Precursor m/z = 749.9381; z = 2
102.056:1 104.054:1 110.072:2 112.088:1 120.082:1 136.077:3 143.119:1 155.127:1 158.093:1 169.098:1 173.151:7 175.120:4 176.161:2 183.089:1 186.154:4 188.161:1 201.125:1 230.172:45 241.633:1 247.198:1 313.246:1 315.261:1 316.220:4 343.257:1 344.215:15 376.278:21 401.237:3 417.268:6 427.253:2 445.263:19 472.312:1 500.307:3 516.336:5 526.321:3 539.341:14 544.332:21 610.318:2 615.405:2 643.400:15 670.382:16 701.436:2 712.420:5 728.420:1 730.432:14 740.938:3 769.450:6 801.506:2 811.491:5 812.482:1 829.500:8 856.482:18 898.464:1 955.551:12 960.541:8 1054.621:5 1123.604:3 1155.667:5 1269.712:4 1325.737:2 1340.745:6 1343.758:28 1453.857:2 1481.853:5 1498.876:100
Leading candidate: [TMT6plex]-NTVVSVMYK[TMT6plex]
Chance of being right: 99%
Modified residues: a TMT 6/10/11-plex tag on the N-terminus and a TMT 6/10/11-plex tag on K9 | Monoisotopic mass: 1497.8631 Da | Intensity explained: 80% | Bonds covered: 8 of 8 | Neutral mass: 1497.862 Da | Residues whose order the peaks leave open: none
Marked peaks:
m/z 104.054: imm. M
m/z 136.077: imm. Y
m/z 201.125: int. TV
m/z 230.172: cleaved tag
m/z 316.220: a1
m/z 344.215: b1
m/z 376.278: y1
m/z 417.268: a2
m/z 427.253: b2-H2O
m/z 445.263: b2
m/z 516.336: a3
m/z 526.321: b3-H2O
m/z 539.341: y2
m/z 544.332: b3
m/z 615.405: a4
m/z 643.400: b4
m/z 670.382: y3
m/z 712.420: b5-H2O
m/z 730.432: b5
m/z 740.938: p-H2O 2+
m/z 769.450: y4
m/z 801.506: a6
m/z 811.491: b6-H2O
m/z 829.500: b6
m/z 856.482: y5
m/z 955.551: y6
m/z 960.541: b7
m/z 1054.621: y7
m/z 1123.604: b8
m/z 1155.667: y8
m/z 1498.876: p

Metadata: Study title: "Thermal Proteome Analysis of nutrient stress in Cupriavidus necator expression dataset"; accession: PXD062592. Sample species: Cupriavidus necator H16. Peptides were produced with trypsin as the protease. Measurements were performed with Q Exactive as the instrument. Fragments with a clear isotope pattern were recalculated as singly charged ions.